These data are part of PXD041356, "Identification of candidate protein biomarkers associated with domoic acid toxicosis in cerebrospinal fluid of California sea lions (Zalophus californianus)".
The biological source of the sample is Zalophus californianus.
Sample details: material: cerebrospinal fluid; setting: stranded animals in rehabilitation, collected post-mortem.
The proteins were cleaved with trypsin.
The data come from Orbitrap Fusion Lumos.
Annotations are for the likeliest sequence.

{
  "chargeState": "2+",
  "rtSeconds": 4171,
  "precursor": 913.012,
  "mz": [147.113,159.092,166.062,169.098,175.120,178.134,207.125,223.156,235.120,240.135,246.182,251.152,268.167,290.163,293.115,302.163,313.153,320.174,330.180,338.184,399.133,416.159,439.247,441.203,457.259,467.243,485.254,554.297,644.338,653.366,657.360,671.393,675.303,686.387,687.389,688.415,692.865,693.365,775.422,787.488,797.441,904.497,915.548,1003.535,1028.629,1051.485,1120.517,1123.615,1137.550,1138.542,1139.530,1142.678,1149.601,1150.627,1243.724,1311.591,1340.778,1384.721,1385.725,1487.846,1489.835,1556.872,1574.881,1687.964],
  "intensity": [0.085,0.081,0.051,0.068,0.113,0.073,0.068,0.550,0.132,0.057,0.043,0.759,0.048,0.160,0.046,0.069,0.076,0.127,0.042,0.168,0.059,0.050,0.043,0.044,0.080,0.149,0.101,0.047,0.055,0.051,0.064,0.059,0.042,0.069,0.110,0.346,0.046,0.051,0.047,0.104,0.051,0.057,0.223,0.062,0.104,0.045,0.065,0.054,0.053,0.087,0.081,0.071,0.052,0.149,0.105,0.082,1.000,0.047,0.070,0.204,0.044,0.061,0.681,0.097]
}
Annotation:
ion	m/z
y1 +R	175.120
y6	688.415
y7 +V	787.488
y8 +Q	915.548
y9 +I	1028.629
y10 +N	1142.678
y11 +T	1243.724
y12 +P	1340.778
y13 +F	1487.846
y14 +S	1574.881
y15 +L	1687.964
b2 +HL	251.152
b3 +S	338.184
b4 +F	485.254
y6-NH3	671.393
y14-H2O	1556.872
b3-H2O	320.174
b4-H2O	467.243
a2	223.156
a4	457.259
prec-NH3^2	904.497
int PA	169.098
int VPA	268.167
int PTN	313.153
int PTNIQ	554.297
int PTNIQV	653.366
Putative IDs:
1. HLSFPTNIQVPAVVFR, near certain
Mods: none
Formula: C86H133N23O21
Calculated mass: 1824.0046 Da
Precursor neutral mass: 1824.009 Da
Termini: one end was not made by the enzyme
Residues whose order the peaks leave open: P11-F15